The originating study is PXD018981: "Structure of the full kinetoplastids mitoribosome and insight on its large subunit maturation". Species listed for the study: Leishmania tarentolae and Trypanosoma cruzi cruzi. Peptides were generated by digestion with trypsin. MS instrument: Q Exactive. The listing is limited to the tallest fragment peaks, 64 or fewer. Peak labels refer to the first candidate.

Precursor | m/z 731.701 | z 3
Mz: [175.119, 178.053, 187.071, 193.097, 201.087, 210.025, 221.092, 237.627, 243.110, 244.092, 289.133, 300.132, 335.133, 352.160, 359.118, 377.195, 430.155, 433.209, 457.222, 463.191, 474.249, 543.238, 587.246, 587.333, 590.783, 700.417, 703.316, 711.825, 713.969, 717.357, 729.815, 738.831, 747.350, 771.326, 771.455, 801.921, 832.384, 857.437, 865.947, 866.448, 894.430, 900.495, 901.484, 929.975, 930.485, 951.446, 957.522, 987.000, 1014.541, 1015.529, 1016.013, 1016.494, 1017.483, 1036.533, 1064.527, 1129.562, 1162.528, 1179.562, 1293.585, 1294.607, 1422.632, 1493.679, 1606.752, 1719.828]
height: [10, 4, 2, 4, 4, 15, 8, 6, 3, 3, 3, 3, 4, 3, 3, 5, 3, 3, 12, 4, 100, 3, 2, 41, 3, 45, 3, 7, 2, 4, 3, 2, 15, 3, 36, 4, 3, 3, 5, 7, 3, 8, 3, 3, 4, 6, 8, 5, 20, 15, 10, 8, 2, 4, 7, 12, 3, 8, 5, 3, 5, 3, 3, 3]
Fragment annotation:
175.12  y1
187.07  int GE
193.10  a2
201.09  int EA
221.09  b2
237.63  y4²⁺
243.11  int NQ
244.09  int GGE
289.13  y2-NH3
300.13  int GNQ
335.13  b3
359.12  int DGGE
377.20  y3
433.21  int FGLD
457.22  y4-NH3
463.19  b4
474.25  y4
587.33  y5
700.42  y6
703.32  b13-NH3²⁺
711.83  b13²⁺
738.83  b14-NH3²⁺
747.35  b6
771.46  y7
801.92  y15²⁺
857.44  y16-NH3²⁺
865.95  y16²⁺
866.45  y16²⁺ iso1
894.43  b7
900.50  y8
929.98  y17²⁺
930.49  y17²⁺ iso1
951.45  b8
957.52  y9
987.00  y18²⁺
1014.54  y10
1015.53  y19²⁺
1036.53  a9
1064.53  b9
1129.56  y11
1162.53  b10-NH3
1179.56  b10
1293.59  b12
1422.63  b13
1493.68  b14
1606.75  b15
1719.83  b16
Candidates: {"YGNQQRFGLDGGEALIPAMR": "99%"}
Molecular formula: C95H149N29O29S; Monoisotopic mass: 2192.0797 Da; Share of listed intensity explained: 86%; Bonds covered: 18 of 19; Measured neutral mass: 2192.081 Da; Residues the ladder does not order: A18-M19